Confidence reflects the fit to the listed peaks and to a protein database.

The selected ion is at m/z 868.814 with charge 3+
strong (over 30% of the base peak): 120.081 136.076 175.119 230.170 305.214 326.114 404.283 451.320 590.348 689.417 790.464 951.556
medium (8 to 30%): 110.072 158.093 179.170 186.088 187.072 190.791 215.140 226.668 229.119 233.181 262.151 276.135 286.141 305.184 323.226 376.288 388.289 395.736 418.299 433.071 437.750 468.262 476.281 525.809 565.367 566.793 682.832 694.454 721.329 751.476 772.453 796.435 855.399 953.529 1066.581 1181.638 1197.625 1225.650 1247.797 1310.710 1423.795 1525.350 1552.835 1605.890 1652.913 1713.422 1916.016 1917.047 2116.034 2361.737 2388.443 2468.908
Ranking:
  (tmtpro)-VGEVTYVELLMDAEGK(tmtpro)SR	almost certain, 99%
Modified residues: a TMTpro tag on the N-terminus and a TMTpro tag on K16
Formula: C102[13C]14H192N24[15N]4O36S
Calculated monoisotopic mass: 2603.4126 Da
Intensity explained: 53%
Protein's organism: Homo sapiens
Measured neutral mass: 2603.420 Da
Stretches of unproven order: G2-E3, A13-E14
Interpreted peaks:
- imm Y, 136.076
- y1-NH3, 158.093
- y1, 175.119
- int(GE), 187.072
- int(EV), 229.119
- y2, 262.151
- int(GEV), 286.141
- whole tag, 305.214
- a1, 376.288
- b1, 404.283
- y6++, 476.281
- b3, 590.348
- b4, 689.417
- y3, 694.454
- y4, 751.476
- b5-H2O, 772.453
- b5, 790.464
- y6, 951.556
- b6, 953.529
- y7, 1066.581
- b8, 1181.638
- y8, 1197.625
- y9, 1310.710
- y10, 1423.795
- y11, 1552.835
- y14, 1916.016

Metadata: Material from Homo sapiens was analysed. Recorded for this sample: strain: LNCaP; material: nuclear lysate. The proteins were cleaved with trypsin. The peptide ions were fragmented by HCD; the mass spectrometer was Orbitrap Exploris 480.